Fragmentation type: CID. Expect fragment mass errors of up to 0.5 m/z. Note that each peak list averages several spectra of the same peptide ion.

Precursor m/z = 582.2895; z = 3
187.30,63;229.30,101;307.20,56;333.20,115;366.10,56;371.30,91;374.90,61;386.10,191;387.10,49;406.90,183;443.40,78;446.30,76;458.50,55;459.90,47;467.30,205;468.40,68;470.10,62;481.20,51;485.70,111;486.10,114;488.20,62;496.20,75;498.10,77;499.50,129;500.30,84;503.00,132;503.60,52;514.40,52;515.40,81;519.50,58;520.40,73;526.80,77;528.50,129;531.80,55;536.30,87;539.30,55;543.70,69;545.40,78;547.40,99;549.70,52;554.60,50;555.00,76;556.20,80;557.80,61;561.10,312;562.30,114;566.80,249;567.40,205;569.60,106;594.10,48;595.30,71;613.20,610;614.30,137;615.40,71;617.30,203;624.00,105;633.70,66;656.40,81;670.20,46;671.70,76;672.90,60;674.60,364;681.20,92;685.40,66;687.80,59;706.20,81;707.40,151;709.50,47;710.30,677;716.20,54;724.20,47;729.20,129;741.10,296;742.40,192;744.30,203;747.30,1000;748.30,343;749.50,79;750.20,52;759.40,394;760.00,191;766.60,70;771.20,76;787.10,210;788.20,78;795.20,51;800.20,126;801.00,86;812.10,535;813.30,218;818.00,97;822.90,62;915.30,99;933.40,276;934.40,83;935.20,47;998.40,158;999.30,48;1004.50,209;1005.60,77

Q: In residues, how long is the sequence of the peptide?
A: Length: 15 residues.

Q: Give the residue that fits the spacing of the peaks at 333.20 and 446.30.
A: Subtraction gives 113.10, which matches the residue mass of leucine or isoleucine (L/I) (113.08).

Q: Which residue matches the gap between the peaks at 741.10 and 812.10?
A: The residue mass of alanine (A) is 71.04, which matches the gap of 71.00.

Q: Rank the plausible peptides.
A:
- VEVDGIQAWWDLDAK (confidence 0.99)

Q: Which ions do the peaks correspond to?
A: 333.20 (y3), 371.30 (b7^2), 406.90 (b8^2), 446.30 (y4), 467.30 (y7^2), 503.00 (y8^2), 561.10 (y5), 566.80 (y9^2), 613.20 (b6), 614.30 (b6 iso1), 729.20 (y6-H2O), 741.10 (b7), 747.30 (y6), 748.30 (y6 iso1), 812.10 (b8), 933.40 (y7), 934.40 (y7 iso1), 998.40 (b9), 999.30 (b9 iso1), 1004.50 (y8), 1005.60 (y8 iso1)